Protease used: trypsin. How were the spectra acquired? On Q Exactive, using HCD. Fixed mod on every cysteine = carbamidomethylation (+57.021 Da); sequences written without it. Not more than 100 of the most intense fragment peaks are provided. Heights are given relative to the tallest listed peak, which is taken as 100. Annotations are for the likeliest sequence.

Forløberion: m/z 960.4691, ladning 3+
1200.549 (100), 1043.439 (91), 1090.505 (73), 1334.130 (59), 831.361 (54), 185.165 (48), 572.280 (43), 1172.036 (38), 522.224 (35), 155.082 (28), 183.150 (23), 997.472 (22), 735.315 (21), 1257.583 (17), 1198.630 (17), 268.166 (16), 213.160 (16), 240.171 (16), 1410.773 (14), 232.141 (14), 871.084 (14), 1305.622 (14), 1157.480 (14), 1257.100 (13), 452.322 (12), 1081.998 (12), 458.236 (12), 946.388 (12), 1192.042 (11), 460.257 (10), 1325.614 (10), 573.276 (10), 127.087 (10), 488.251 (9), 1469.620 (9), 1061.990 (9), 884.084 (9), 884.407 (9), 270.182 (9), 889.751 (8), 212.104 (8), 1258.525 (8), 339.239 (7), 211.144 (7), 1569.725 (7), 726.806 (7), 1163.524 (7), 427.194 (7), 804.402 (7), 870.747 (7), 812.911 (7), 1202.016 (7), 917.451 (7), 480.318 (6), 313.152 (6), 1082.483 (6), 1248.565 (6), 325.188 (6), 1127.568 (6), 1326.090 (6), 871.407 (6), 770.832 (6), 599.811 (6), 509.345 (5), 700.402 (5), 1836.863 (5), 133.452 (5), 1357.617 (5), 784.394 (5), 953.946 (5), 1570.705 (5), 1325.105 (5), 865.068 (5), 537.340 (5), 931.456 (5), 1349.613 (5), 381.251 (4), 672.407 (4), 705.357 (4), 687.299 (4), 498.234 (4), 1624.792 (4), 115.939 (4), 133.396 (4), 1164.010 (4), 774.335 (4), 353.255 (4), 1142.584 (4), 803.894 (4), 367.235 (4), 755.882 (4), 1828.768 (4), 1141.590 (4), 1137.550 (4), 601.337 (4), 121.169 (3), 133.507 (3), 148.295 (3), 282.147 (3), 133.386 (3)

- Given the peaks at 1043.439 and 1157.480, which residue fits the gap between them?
  Delta = 114.041; match: asparagine (N) (residue mass 114.043).

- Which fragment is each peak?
  127.09 = GP-CO internal; 155.08 = GP internal; 183.15 = PI-CO internal; 185.17 = a2; 211.14 = PI internal; 212.10 = PN internal; 213.16 = b2; 232.14 = y2; 268.17 = GPI internal; 270.18 = b3; 313.15 = PNT internal; 325.19 = GPIG internal; 339.24 = a4; 367.24 = b4; 427.19 = PNTN internal; 452.32 = a5; 458.24 = y4; 480.32 = b5; 488.25 = PIGYG internal; 509.35 = a6; 522.22 = y10(2+); 537.34 = b6; 572.28 = y5; 672.41 = a7; 687.30 = y6; 700.40 = b7; 726.81 = y14-NH3(2+); 735.32 = y14(2+); 770.83 = y15(2+); 774.34 = y7; 831.36 = y8; 870.75 = y25(3+); 871.08 = y25(3+) 13C; 889.75 = y26(3+); 946.39 = y9; 953.95 = y18(2+); 997.47 = y19(2+); 1043.44 = y10; 1061.99 = y20(2+); 1082.00 = y21-NH3(2+); 1090.51 = y21(2+); 1157.48 = y11; 1163.52 = y22-NH3(2+); 1172.04 = y22(2+); 1192.04 = y23-NH3(2+); 1200.55 = y23(2+); 1248.57 = y24-NH3(2+); 1257.10 = y24(2+); 1258.53 = y12; 1305.62 = y25(2+); 1325.11 = y26-H2O(2+); 1325.61 = y26-NH3(2+); 1334.13 = y26(2+); 1410.77 = b14; 1469.62 = y14

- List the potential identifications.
  1. LVGPIGYGESRPIAPNTNPDGSDNPEGR [99%]